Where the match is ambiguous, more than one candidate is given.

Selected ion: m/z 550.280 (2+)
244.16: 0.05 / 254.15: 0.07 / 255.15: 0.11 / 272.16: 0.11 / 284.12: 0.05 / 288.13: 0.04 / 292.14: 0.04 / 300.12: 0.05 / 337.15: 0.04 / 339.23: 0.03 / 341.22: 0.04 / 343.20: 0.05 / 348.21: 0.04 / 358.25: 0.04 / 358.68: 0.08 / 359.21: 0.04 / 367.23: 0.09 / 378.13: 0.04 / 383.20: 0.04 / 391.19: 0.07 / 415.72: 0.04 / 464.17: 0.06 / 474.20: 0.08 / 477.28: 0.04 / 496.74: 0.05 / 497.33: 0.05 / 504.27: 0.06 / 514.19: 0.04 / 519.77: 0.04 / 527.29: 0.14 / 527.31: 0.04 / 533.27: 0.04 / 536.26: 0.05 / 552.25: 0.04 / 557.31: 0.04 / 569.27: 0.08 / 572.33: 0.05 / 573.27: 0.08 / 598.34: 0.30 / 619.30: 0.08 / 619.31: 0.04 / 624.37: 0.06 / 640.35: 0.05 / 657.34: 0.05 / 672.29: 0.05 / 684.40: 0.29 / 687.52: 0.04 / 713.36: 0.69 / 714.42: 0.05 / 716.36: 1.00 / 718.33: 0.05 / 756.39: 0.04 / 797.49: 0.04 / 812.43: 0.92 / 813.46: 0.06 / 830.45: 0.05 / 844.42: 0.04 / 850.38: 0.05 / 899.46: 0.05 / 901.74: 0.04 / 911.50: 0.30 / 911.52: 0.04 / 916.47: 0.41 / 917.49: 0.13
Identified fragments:
527.29  y4
598.34  y5
713.36  y6
812.43  y7
911.50  y8
288.13  b3
573.27  b6
284.12  internal DAP
Plausible peptides:
* GMVVDAPWPK (prob. 0.99)
Mods: none; Formula: C51H78N12O13S; Calculated monoisotopic mass: 1098.5532 Da; Share of listed intensity explained: 36%; Bond coverage: 5 of 9; Species: Caulobacter vibrioides; Residues whose order the peaks leave open: G1-M2, P7-K10

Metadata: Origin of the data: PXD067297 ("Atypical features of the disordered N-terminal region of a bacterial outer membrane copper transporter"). In terms of species, the sample is from Caulobacter vibrioides NA1000. Sample details: strain: NA1000; medium: PYE. The proteins had been digested by trypsin. The mass spectrometer was timsTOF Pro.